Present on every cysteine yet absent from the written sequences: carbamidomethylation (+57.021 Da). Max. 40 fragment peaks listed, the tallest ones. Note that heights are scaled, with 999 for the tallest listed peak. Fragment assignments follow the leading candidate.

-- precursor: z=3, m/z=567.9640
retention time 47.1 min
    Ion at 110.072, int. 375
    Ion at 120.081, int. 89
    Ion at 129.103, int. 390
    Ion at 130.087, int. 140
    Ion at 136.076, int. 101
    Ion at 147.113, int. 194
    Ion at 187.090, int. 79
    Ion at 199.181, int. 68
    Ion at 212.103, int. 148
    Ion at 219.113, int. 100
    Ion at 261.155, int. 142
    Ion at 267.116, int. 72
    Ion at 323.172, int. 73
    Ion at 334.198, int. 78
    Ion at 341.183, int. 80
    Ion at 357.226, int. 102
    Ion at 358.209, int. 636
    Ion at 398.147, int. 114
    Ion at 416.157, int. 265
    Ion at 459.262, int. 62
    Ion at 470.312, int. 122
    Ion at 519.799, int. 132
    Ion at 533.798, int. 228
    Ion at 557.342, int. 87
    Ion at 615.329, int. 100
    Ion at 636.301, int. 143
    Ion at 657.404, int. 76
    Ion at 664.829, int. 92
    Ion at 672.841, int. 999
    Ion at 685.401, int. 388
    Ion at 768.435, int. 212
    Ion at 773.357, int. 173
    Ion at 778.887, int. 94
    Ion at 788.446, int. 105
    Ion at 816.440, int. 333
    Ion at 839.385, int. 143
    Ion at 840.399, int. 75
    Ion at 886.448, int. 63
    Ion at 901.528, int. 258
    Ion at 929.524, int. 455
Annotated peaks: imm. H at 110.072, y1-H2O at 129.103, y1-NH3 at 130.087, imm. Y at 136.076, y1 at 147.113, int(PN) at 212.103, y2 at 261.155, b6-H2O 2+ at 334.198, y3-NH3 at 341.183, b3 at 357.226, y3 at 358.209, int(HYD) at 416.157, b4 at 470.312, b9 2+ at 533.798, b5 at 557.342, b10 2+ at 615.329, y5 at 636.301, a6 at 657.404, y11-NH3 2+ at 664.829, b11 2+ at 672.841, b6 at 685.401, y6 at 773.357, a7 at 788.446, b7 at 816.440, y7 at 886.448, a8 at 901.528, b8 at 929.524
Assignment: RSLLSQMLHYDPNK
How sure: almost certain
Next best: none in contention
PTMs: none
Formula: C74H120N22O22S
Precursor error: +2.0 ppm
Share of listed intensity explained: 83%
Source protein: Cyclin-dependent kinase 2 (CDK2, P24941)
Position in protein: 260-273
Species: Homo sapiens
Measured neutral mass: 1700.870 Da
Stretches of unproven order: R1-L3

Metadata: Sample species: Homo sapiens. Fragmentation: HCD.